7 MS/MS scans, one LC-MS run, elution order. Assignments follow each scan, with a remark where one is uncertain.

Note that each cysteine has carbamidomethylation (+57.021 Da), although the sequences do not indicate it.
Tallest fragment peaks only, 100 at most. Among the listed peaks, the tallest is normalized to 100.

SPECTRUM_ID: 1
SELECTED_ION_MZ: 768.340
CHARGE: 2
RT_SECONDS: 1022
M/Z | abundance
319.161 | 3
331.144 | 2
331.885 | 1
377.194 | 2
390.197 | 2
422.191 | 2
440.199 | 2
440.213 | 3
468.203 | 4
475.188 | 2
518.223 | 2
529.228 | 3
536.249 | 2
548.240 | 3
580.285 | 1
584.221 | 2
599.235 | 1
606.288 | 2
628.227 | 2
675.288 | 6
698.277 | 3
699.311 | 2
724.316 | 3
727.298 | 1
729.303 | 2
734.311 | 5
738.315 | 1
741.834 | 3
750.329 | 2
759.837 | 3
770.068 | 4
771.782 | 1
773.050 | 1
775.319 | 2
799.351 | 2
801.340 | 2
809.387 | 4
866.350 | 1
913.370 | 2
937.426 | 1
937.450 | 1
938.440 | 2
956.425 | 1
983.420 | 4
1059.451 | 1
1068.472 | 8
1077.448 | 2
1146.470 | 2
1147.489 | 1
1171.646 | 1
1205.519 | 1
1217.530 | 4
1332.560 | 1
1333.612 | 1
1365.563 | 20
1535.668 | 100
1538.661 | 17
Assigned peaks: nothing assigned
Likeliest peptide: no peptide assigned
Measured neutral mass: 1534.665 Da

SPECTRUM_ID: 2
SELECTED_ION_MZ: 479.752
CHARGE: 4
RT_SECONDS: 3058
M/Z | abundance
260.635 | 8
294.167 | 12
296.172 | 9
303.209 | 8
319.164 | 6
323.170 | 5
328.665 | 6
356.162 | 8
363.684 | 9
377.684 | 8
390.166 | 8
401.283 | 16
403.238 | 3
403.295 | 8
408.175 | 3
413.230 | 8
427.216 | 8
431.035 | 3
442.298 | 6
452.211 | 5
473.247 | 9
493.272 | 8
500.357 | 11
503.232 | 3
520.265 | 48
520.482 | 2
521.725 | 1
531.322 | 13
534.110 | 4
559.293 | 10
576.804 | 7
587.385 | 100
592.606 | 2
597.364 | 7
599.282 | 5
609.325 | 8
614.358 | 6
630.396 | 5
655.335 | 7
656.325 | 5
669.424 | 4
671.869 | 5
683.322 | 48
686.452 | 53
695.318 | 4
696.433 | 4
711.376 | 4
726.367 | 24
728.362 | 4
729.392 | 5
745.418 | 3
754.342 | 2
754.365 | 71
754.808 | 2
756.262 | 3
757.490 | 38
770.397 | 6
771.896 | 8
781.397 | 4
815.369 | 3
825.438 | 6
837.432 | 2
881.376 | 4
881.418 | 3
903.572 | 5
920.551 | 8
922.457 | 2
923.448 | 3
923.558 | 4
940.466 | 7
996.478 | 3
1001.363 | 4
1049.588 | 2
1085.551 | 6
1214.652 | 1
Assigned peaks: nothing assigned
Likeliest peptide: not identified
Measured neutral mass: 1914.979 Da
Seems to contain ions of: RHPEYAVSVLLR (3+, m/z 480.61): 294.167 is b2+, 500.357 is y4+, 520.265 is b4+, 587.385 is y5+, 683.322 is b5+, 686.452 is y6+, 754.365 is b6+, 757.490 is y7+, 920.551 is y8+, 940.466 is b8+

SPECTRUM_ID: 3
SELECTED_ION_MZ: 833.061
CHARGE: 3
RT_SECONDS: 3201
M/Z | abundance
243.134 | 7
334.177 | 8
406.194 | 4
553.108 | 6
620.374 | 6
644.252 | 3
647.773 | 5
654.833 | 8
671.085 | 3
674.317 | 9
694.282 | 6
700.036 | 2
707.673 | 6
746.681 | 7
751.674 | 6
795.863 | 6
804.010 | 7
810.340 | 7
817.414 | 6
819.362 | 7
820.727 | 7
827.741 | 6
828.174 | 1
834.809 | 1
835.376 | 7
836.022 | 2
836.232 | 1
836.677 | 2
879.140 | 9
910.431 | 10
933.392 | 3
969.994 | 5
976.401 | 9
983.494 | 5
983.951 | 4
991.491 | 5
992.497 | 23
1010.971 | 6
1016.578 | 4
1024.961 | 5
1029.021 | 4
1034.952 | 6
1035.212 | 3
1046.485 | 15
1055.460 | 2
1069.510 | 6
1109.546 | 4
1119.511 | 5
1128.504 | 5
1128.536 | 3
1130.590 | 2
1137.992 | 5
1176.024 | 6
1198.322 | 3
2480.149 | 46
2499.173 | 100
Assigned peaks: nothing assigned
Likeliest peptide: unassigned
Measured neutral mass: 2496.161 Da

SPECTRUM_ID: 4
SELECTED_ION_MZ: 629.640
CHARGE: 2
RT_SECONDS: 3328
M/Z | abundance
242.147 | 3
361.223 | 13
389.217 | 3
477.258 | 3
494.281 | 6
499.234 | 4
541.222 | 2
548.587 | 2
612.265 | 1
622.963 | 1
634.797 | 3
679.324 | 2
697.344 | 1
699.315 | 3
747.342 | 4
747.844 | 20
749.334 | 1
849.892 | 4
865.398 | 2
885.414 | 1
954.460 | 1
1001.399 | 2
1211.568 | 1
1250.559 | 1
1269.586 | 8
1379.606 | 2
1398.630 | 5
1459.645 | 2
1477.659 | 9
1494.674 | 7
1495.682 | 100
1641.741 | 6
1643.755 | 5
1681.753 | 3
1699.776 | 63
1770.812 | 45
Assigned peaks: nothing assigned
Likeliest peptide: unassigned
Measured neutral mass: 1257.265 Da

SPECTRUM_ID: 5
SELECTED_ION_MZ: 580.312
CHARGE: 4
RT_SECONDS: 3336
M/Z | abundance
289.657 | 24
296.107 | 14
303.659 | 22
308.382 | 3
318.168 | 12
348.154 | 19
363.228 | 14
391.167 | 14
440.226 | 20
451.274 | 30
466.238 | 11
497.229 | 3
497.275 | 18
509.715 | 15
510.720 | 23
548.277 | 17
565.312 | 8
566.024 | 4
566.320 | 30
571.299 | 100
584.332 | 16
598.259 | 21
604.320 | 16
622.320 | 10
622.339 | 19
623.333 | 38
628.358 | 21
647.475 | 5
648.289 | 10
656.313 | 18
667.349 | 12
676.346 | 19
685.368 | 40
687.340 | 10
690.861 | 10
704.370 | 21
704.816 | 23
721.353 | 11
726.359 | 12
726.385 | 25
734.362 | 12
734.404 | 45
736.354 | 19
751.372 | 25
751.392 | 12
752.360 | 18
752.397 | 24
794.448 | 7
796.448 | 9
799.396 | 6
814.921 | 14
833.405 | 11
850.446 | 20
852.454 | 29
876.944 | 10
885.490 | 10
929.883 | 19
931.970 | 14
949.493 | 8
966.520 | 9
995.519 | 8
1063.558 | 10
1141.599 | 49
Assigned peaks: nothing assigned
Likeliest peptide: no confident match
Measured neutral mass: 2317.219 Da
Seems to contain ions of: HITVNGEVVNIPSYHLKPGDK (4+, m/z 580.06): 565.312 is b5+, 751.372 is b7+, 794.448 is y7+, 850.446 is b8+, 1063.558 is b10+, 1141.599 is y10+

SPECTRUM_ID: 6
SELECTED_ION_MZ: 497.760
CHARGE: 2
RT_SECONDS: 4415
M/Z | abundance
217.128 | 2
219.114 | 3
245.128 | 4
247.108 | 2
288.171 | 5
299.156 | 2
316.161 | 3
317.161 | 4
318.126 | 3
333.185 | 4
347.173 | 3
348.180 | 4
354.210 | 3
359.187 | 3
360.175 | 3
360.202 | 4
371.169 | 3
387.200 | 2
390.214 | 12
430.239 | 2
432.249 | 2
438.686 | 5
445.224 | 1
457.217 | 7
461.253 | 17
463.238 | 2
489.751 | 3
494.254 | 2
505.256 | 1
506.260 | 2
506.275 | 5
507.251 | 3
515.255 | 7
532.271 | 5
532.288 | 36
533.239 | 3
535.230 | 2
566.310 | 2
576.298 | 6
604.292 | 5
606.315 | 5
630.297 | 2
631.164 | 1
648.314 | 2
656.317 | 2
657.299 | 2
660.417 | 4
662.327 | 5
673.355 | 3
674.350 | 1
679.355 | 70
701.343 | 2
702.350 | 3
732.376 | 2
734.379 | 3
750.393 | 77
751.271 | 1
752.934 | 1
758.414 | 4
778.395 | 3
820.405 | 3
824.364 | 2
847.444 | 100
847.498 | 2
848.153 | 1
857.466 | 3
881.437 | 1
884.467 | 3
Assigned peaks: nothing assigned
Likeliest peptide: no reliable match
Measured neutral mass: 993.505 Da

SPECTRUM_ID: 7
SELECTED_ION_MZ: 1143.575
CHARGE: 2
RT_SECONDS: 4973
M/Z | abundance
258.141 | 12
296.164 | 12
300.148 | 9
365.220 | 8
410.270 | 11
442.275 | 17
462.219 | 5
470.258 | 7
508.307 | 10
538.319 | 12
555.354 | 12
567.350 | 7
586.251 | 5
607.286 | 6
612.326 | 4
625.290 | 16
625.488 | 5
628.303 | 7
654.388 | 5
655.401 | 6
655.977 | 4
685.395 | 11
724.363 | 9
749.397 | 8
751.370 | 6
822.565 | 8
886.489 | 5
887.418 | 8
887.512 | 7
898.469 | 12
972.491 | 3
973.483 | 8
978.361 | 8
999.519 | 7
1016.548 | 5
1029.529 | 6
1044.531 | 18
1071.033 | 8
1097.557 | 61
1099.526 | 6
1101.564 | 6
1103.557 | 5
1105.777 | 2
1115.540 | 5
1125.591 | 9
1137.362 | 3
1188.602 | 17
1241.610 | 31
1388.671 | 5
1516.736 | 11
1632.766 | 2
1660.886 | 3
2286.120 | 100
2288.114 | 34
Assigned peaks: nothing assigned
Likeliest peptide: unknown
Measured neutral mass: 2285.135 Da
Seems to contain ions of: DLLQLADQFGSPLYVYDAEK (2+, m/z 1143.07): 462.219 is y4+, 470.258 is b4+, 887.418 is y7+, 1044.531 is b9+, 1097.557 is y9+, 1101.564 is b10+, 1241.610 is y11+, 1388.671 is y12+, 1516.736 is y13+

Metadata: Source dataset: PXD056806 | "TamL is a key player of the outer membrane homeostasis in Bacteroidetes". Taxonomy: Flavobacterium johnsoniae. Digestion enzyme: trypsin. Mass spectrometer used: timsTOF Pro.